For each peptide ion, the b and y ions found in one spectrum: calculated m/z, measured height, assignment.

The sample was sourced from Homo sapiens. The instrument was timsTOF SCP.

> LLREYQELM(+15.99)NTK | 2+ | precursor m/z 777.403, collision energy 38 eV
622.3229;100% (y5)
362.2034;43% (y3)
932.4836;32% (b7)
248.1605;32% (y2)
509.2388;16% (y4)
1192.6030;14% (b9)

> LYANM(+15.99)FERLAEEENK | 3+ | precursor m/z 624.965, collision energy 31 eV
798.8698;100% (y13²⁺)
706.3297;98% (y11²⁺)
390.1983;97% (y3)
521.2448;91% (b8²⁺)
348.1918;84% (b3)
261.1557;76% (y2)
277.1547;75% (b2)
763.3512;74% (y12²⁺)
609.2701;71% (b5)
519.2409;43% (y4)
719.3206;43% (y6)
880.4014;31% (y14²⁺)

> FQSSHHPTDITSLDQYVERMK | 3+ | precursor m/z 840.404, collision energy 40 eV
669.8073;100% (b12²⁺)
966.9778;78% (y16²⁺)
783.8628;69% (b14²⁺)
276.1343;68% (b2)
519.2254;68% (b9²⁺)
741.8847;66% (y12²⁺)
477.2473;66% (y7²⁺)
953.4873;65% (y7)
575.7675;58% (b10²⁺)
898.4484;58% (y15²⁺)
413.2180;58% (y6²⁺)
278.1533;51% (y2)
724.3162;51% (b6)
1035.5073;46% (y17²⁺)
978.9579;45% (b17²⁺)
563.2970;42% (y4)
626.2913;42% (b11²⁺)
1369.6780;39% (y11)
825.4287;39% (y6)
1122.5393;35% (y19²⁺)
434.2544;32% (y3)
587.2573;29% (b5)
662.3654;26% (y5)
1068.5143;13% (y8)
929.4238;13% (b16²⁺)
217.6308;5% (y3²⁺)
363.1663;5% (b3)

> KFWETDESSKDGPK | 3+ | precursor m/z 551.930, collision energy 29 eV
301.1870;100% (y3)
763.3439;84% (y13²⁺)
416.2140;82% (y4)
424.2114;79% (y8²⁺)
462.2500;77% (b3)
359.6901;75% (y7²⁺)
631.3409;72% (y6)
705.8123;57% (b12²⁺)
512.2245;53% (b8²⁺)
1192.5328;53% (y11)
689.8097;49% (y12²⁺)
404.1872;47% (b6²⁺)
596.7700;47% (y11²⁺)
692.3402;42% (b5)
718.3730;42% (y7)
807.3672;39% (b6)
847.4156;36% (y8)
936.4098;32% (b7)
1063.4902;27% (y10)
544.3090;23% (y5)

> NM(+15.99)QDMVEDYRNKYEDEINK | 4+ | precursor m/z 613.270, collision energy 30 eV
618.3093;100% (y5)
907.9314;99% (y14²⁺)
747.3519;77% (y6)
858.3972;67% (y13²⁺)
636.2116;62% (b5)
261.1557;60% (y2)
390.1442;56% (b3)
736.3624;55% (y11²⁺)
505.1711;51% (b4)
374.2398;51% (y3)
910.4153;49% (y7)
735.2800;45% (b6)
503.2824;40% (y4)
262.0856;14% (b2)

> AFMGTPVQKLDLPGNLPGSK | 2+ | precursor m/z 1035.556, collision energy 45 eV
704.3436;100% (b7)
388.2191;99% (y4)
501.3031;63% (y5)
769.4203;45% (y8)
882.5043;23% (y9)

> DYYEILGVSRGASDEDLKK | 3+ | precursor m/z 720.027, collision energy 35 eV
858.9600;100% (y16²⁺)
681.3546;94% (y13²⁺)
940.4916;85% (y17²⁺)
279.0975;75% (b2)
632.3614;75% (y5)
603.3097;73% (y11²⁺)
442.1609;67% (b3)
962.4789;67% (y9)
684.2875;66% (b5)
737.8966;58% (y14²⁺)
388.2918;56% (y3)
571.2035;45% (b4)

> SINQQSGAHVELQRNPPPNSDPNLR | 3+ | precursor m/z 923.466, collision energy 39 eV
658.3155;100% (b6)
499.2987;94% (y4)
511.7543;54% (b10²⁺)
553.7831;48% (y10²⁺)
1135.5491;47% (b21²⁺)
923.4330;42% (b9)
715.3369;40% (b7)
923.4819;40% (y16²⁺)
443.2249;32% (b4)
614.3256;29% (y5)
701.3577;26% (y6)
786.3741;16% (b8)
1151.5439;7% (b11)
688.8551;5% (y12²⁺)
1184.0754;5% (b22²⁺)

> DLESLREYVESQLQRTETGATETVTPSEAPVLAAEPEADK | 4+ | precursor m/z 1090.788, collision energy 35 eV
762.3831;100% (y15²⁺)
570.3008;94% (y11²⁺)
1092.0393;94% (y22²⁺)
912.9649;89% (y18²⁺)
605.8193;84% (y12²⁺)
688.3148;75% (y6)
759.3519;75% (y7)
333.1768;67% (y3)
1118.0480;61% (b19²⁺)
559.2722;59% (y5)
262.1397;58% (y2)
812.9069;55% (y16²⁺)
830.3890;40% (y8)
1089.5374;32% (b18²⁺)
1139.5942;29% (y11)
943.4731;26% (y9)
1210.6313;26% (y12)
1234.5950;23% (b10)
1368.6698;12% (b24²⁺)

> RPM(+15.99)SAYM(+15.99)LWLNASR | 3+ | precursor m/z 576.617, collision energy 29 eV
435.1859;100% (b7²⁺)
559.2657;62% (b5)
746.3944;59% (y6)
869.3644;55% (b7)
447.2310;53% (y4)
560.3151;52% (y5)
859.4785;49% (y7)
982.4485;40% (b8)
722.3290;33% (b6)
584.7675;28% (b9²⁺)

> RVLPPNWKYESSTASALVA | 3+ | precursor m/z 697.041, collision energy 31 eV
950.9995;100% (b17²⁺)
894.4574;93% (b16²⁺)
858.9388;75% (b15²⁺)
369.2609;67% (b3)
685.8644;55% (b11²⁺)
815.4229;51% (b14²⁺)
677.4093;41% (b6)

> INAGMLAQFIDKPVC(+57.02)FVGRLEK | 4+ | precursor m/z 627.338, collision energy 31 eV
724.3900;100% (y12²⁺)
954.0140;99% (y16²⁺)
780.9319;84% (y13²⁺)
918.4955;77% (y15²⁺)
602.3621;67% (y5)
854.4662;66% (y14²⁺)
299.1714;51% (b3)
848.4988;9% (y7)